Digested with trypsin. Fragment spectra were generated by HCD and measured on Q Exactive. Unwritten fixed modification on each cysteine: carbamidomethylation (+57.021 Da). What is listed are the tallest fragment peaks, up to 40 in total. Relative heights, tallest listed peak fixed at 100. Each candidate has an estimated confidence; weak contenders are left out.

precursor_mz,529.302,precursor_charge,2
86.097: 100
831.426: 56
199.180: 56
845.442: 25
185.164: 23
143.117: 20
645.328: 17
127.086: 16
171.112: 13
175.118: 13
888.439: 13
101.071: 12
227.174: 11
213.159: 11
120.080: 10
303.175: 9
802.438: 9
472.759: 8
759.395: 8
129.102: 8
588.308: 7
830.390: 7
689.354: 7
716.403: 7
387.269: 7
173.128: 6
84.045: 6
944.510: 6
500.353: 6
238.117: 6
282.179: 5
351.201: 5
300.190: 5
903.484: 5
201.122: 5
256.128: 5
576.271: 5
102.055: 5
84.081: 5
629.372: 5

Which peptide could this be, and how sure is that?
- LVSIGPQTSR [99%]

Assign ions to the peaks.
84.045: imm. Q-NH3
86.097: imm. L/I
101.071: imm. Q
143.117: int. IG-CO
171.112: int. IG
173.128: int. SI-CO
175.118: y1
185.164: a2
201.122: int. SI
213.159: b2
282.179: b3-H2O
300.190: b3
472.759: y9++
588.308: y5
645.328: y6
845.442: y8
944.510: y9

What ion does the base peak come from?
The signal at m/z 86.097 corresponds to imm. L/I, namely the immonium ion of leucine or isoleucine.

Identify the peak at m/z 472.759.
For m/z 472.759, the assignment is y9++: the last 9 residues (VSIGPQTSR), charge 2+.

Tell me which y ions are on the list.
y1, y5, y6, y8 and y9.

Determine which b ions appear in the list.
b2 and b3.